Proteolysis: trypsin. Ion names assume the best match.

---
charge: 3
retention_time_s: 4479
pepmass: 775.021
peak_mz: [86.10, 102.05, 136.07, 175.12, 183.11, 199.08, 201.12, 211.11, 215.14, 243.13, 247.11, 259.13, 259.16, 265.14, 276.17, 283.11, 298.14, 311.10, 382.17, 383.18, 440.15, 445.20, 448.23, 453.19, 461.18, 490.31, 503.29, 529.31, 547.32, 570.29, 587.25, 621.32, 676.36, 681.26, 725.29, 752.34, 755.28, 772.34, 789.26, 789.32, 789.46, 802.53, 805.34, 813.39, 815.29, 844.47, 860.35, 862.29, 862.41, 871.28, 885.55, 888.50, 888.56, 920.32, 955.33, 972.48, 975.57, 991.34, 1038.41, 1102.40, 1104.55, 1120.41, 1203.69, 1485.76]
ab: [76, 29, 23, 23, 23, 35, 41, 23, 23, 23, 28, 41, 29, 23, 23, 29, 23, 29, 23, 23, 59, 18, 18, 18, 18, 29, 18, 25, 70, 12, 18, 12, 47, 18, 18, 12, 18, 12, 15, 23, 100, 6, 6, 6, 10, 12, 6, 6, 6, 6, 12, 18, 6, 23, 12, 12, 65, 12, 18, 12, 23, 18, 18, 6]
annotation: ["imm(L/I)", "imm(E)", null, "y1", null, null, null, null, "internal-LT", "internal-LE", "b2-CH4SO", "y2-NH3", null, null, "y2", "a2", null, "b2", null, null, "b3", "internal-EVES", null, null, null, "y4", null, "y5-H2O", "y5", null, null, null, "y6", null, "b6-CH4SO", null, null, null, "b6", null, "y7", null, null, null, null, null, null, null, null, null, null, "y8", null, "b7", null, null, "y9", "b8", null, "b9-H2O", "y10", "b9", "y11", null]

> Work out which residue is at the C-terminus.
The residue is arginine (R).

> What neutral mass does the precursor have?
Using (m/z − 1.00728) × 3, the mass is 2322.041 Da.

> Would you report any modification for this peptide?
Yes, this peptide carries oxidation on M1.

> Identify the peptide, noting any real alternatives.
M[Oxidation]YEFSDMAEVESVLEGLTTR
P(correct): 99%

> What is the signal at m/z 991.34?
Ion b8 is the peak at m/z 991.34: the first 8 residues (MYEFSDMA), charge 1+.

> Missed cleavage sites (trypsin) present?
No.

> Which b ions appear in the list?
b2, b3, b6, b7, b8 and b9.